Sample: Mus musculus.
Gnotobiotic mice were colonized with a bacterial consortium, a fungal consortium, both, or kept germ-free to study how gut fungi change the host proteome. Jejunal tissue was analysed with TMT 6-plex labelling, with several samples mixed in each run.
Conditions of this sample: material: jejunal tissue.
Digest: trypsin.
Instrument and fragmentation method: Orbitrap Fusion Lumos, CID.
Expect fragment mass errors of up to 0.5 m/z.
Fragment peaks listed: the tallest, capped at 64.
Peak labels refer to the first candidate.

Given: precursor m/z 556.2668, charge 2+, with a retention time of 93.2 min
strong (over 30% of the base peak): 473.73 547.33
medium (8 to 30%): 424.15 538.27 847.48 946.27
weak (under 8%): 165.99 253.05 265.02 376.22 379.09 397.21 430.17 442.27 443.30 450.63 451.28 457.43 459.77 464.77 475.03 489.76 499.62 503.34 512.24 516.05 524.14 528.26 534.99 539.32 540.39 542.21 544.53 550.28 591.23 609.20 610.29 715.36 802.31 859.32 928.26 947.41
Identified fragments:
- y1, 165.99
- y2, 253.05
- y6, 609.20
- b2, 503.34
- b4, 715.36
- b5, 802.31
- b6, 859.32
- b7, 946.27
- precursor-H2O^2, 547.33
- y6 13C, 610.29
- b7 13C, 947.41
Match: (+229.16)-SWPDSGSF (high)
Mods: a TMT 6/10/11-plex tag on the N-terminus; Chemical formula: C48[13C]4H71N10[15N]O16; Precursor mass error: +0.5 ppm; Explained intensity: 30%; Bond coverage: 5 of 7; Source protein: Lactase/phlorizin hydrolase (Lct, F8VPT3); Protein's organism: Mus musculus; Order taken from the database: S1-W2, P3-D4